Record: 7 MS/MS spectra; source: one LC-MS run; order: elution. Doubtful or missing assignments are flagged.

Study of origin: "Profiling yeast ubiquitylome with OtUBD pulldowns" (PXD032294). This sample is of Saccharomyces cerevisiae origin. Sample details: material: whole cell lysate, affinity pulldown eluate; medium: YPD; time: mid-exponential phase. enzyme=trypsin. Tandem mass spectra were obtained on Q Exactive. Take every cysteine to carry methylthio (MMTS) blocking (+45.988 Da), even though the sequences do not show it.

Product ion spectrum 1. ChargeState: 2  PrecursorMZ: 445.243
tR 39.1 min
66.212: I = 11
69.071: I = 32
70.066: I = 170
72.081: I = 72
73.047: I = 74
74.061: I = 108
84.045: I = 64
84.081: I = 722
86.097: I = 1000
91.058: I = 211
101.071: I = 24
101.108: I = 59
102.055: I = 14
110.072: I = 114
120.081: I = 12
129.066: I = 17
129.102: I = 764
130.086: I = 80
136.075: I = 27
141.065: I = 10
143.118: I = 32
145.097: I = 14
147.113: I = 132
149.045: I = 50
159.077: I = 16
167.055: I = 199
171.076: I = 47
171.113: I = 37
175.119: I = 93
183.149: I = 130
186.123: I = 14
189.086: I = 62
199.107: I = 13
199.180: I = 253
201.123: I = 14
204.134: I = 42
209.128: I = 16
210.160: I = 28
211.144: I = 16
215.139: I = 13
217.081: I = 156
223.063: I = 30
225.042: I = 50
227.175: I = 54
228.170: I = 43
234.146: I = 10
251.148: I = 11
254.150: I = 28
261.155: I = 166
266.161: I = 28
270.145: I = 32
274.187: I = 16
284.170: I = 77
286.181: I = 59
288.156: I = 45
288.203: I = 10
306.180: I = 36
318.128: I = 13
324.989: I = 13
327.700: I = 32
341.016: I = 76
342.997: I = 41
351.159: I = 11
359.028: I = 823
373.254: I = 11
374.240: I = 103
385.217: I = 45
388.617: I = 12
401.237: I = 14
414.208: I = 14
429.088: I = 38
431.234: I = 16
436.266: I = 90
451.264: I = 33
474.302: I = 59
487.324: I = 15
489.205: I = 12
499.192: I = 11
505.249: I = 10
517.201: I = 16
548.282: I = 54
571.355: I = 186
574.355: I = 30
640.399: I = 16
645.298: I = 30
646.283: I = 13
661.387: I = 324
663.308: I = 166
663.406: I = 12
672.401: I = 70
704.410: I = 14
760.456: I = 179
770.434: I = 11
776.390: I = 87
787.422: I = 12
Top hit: ILDYTHK
Estimated confidence: secure, 98%
Theoretical neutral mass: 888.4705 Da
Bonds covered: 6 of 6
Ion assignments:
147.113,y1
284.170,y2
385.217,y3
548.282,y4
663.308,y5
776.390,y6
227.175,b2
129.102,y1-H2O
130.086,y1-NH3
266.161,y2-H2O
645.298,y5-H2O
646.283,y5-NH3
199.180,a2
517.201,int DYTH
74.061,imm. T
84.081,imm. K-NH3
86.097,imm. L/I
101.108,imm. K
110.072,imm. H
136.075,imm. Y
Likely also present: KVSSIIGGK [z=2] - y2 204.134, b2 228.170, y3 261.155, y4 374.240, y5 487.324, y6 574.355, y7 661.387, y8 760.456

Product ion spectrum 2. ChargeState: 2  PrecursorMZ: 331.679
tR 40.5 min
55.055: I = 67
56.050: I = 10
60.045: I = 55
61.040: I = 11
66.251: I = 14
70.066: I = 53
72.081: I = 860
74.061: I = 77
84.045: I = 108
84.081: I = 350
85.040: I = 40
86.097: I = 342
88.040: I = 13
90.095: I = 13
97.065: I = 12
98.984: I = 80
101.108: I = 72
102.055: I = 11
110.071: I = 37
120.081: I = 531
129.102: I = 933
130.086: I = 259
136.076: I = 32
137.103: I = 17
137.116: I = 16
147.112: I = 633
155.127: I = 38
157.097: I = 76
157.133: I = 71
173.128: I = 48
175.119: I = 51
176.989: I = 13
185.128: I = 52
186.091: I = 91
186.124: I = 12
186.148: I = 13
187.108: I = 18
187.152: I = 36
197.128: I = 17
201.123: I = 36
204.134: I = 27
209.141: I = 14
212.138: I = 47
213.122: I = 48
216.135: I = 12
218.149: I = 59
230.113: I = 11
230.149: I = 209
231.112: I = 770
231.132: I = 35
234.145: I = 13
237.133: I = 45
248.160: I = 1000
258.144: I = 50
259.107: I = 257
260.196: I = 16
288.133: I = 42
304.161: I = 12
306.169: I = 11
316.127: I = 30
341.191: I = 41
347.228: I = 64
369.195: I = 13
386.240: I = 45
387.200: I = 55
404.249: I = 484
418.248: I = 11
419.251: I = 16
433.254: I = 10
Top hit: NGSGSIK
Estimated confidence: outside chance, 35%
Ion assignments:
147.112,y1
260.196,y2
347.228,y3
404.249,y4
316.127,b4
129.102,y1-H2O
130.086,y1-NH3
386.240,y4-H2O
258.144,int GSI
60.045,imm. S
84.081,imm. K-NH3
86.097,imm. L/I
101.108,imm. K

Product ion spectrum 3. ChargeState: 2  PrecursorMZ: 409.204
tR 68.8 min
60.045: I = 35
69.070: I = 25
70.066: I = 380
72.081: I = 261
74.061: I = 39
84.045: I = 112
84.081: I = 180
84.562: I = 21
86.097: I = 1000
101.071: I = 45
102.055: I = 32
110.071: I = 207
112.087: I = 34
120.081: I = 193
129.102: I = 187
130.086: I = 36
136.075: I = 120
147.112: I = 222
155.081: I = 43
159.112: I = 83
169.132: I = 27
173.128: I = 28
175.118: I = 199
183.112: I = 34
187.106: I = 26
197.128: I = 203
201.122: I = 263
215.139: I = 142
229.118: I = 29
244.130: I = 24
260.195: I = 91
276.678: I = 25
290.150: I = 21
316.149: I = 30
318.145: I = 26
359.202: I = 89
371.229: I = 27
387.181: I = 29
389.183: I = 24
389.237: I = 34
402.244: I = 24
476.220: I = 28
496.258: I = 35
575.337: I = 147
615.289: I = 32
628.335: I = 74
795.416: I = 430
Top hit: no reliable match

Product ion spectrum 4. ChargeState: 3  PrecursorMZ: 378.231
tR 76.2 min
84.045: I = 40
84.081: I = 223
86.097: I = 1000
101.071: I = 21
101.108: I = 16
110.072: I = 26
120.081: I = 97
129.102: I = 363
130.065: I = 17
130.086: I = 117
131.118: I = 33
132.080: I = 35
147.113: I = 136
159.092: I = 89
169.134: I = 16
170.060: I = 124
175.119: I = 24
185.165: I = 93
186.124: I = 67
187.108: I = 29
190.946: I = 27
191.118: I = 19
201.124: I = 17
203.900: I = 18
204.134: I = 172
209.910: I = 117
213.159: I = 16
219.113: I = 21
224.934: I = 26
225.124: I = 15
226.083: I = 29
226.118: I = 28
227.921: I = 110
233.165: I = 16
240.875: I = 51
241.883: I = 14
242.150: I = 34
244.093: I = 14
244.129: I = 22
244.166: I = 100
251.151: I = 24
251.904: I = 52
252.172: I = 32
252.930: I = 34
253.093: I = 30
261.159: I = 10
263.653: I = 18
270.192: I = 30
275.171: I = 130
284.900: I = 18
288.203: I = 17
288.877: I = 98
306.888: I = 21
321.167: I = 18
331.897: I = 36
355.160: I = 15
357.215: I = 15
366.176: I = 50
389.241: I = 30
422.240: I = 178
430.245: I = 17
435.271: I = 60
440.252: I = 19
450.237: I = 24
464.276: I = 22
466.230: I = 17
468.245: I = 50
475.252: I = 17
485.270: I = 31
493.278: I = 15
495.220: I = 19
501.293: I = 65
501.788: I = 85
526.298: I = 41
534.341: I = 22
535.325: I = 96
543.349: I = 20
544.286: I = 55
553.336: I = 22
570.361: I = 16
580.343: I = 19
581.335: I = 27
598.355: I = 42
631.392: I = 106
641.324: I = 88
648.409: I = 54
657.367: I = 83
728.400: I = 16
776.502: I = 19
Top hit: unassigned

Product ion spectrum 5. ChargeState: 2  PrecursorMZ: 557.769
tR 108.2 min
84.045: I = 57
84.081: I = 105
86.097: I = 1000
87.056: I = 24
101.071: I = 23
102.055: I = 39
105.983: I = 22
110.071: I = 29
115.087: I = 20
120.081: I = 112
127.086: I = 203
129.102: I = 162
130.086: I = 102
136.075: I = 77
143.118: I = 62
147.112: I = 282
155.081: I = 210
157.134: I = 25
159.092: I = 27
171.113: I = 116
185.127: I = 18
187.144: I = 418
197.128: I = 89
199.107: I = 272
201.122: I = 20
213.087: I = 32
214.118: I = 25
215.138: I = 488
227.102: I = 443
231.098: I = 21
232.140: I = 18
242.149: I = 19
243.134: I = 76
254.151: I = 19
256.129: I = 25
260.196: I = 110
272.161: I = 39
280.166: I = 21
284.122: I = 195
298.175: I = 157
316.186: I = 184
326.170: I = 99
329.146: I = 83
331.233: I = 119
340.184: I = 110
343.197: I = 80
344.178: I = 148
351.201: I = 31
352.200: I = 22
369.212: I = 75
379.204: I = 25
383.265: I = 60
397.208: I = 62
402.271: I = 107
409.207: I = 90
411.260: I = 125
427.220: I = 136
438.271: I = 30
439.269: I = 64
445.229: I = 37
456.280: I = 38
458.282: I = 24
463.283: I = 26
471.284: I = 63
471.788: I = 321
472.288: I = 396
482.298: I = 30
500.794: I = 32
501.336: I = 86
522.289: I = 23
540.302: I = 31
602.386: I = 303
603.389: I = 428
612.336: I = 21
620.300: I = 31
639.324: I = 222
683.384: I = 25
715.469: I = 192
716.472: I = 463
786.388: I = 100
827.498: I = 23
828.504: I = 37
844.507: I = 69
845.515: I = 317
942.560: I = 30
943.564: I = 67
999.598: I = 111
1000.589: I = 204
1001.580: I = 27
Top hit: VNDFPYFGR
Estimated confidence: outside chance, 30%
Ion assignments:
232.140,y2
379.204,y3
639.324,y5
786.388,y6
214.118,b2
329.146,b3
87.056,imm. N
120.081,imm. F
136.075,imm. Y

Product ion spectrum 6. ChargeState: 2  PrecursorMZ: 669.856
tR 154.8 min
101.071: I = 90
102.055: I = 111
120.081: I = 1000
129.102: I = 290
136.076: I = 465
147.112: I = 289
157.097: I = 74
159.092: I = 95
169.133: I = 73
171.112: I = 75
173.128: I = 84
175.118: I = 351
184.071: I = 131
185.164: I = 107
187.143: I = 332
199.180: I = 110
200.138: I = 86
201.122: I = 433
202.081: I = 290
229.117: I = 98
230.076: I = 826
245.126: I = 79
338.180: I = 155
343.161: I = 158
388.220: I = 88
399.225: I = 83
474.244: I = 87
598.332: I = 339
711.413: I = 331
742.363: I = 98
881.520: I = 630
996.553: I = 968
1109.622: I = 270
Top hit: unknown

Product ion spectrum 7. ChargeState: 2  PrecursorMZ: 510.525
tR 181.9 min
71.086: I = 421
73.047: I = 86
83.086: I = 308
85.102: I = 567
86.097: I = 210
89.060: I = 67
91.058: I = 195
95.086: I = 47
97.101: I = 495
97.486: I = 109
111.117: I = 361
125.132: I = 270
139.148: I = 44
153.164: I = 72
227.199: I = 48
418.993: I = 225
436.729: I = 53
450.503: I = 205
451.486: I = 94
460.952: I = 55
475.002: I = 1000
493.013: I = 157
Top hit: not identified